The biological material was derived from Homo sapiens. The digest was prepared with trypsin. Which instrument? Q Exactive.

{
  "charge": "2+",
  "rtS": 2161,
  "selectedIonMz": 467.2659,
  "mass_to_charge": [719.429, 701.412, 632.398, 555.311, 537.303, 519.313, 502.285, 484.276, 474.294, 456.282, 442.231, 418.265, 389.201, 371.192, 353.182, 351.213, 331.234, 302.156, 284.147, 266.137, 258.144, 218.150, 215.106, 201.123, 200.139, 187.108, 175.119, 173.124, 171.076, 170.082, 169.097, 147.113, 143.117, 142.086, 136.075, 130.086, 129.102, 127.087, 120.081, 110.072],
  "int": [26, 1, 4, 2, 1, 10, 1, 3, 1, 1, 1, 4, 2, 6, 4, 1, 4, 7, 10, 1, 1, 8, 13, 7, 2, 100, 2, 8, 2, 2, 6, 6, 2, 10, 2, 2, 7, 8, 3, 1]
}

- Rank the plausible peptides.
  DVSLTSLAK
Posterior probability: 99%

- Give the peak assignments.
    129.102 y1-H2O
  130.086 y1-NH3
  147.113 y1
  187.108 a2
  200.139 y2-H2O
  201.123 y2-NH3
  218.150 y2
  331.234 y3
  351.213 y7-H2O²⁺
  389.201 SLTS internal
  418.265 y4
  502.285 y5-NH3
  519.313 y5
  632.398 y6
  701.412 y7-H2O
  719.429 y7

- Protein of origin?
  Gem-associated protein 4 (GEMIN4, P57678), residues 299 to 307.

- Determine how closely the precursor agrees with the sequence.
  The calculated m/z is 467.2662, so the error is -0.7 ppm.